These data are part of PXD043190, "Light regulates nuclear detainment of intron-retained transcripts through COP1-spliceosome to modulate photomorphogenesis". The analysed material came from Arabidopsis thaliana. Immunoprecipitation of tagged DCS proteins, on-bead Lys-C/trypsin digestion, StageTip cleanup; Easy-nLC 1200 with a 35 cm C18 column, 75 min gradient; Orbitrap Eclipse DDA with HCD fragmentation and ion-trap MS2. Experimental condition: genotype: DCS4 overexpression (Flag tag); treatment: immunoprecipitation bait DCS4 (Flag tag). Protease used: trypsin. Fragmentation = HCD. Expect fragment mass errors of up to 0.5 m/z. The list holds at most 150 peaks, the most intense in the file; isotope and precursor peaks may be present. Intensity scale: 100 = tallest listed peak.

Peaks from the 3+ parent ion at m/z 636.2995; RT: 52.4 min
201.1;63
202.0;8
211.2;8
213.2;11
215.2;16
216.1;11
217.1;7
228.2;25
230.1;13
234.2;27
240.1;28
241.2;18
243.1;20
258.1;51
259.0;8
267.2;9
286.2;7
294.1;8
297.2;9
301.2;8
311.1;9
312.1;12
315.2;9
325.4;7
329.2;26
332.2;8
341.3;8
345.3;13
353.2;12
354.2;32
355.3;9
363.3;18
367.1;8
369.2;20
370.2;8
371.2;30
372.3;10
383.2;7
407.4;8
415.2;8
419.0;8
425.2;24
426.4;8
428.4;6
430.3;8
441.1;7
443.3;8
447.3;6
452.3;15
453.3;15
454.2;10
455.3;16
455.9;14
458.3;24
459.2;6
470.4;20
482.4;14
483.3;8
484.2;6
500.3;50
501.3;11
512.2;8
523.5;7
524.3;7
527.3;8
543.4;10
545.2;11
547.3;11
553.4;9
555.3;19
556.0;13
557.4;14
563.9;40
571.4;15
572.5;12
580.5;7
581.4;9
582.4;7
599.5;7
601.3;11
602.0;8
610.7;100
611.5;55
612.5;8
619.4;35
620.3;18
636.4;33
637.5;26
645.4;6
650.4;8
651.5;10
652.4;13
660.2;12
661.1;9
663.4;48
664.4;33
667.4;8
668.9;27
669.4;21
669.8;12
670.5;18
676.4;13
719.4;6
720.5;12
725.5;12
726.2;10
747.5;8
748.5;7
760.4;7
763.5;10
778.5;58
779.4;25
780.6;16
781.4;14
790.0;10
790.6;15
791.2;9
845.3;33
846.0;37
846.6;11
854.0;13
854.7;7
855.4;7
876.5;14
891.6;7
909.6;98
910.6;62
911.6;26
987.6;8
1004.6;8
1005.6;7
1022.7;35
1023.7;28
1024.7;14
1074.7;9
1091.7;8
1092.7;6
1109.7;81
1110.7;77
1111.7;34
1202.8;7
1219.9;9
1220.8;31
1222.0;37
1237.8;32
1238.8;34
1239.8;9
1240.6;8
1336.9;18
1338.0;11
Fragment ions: 234.2 is y(2)+, 363.3 is y(3)+, 663.4 is y(5)+, 778.5 is y(6)+, 909.6 is y(7)+, 1022.7 is y(8)+, 512.2 is y(8)++, 1109.7 is y(9)+, 555.3 is y(9)++, 1237.8 is y(10)+, 619.4 is y(10)++, 1336.9 is y(11)+, 668.9 is y(11)++, 725.5 is y(12)++, 790.0 is y(13)++, 854.0 is y(14)++, 201.1 is b(2)+, 329.2 is b(3)+, 458.3 is b(4)+, 571.4 is b(5)+, 443.3 is b(8)++, 345.3 is y(3)-H2O+, 482.4 is y(4)-H2O+, 645.4 is y(5)-H2O+, 760.4 is y(6)-H2O+, 891.6 is y(7)-H2O+, 1004.6 is y(8)-H2O+, 1091.7 is y(9)-H2O+, 553.4 is b(5)-H2O+, 459.2 is b(4)+ isotope, 779.4 is y(6)+ isotope, 910.6 is y(7)+ isotope, 1023.7 is y(8)+ isotope, 1092.7 is y(9)-H2O+ isotope, 1338.0 is y(11)+ isotope
Sequence: AEQELVQSLMDYHESK
Estimated probability: 0.99
PTMs: none; Mass error: -0.6 ppm; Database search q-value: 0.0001; Observed mass: 1905.877 Da; Residues whose order the peaks leave open: A1-E2, Y12-H13, S15-K16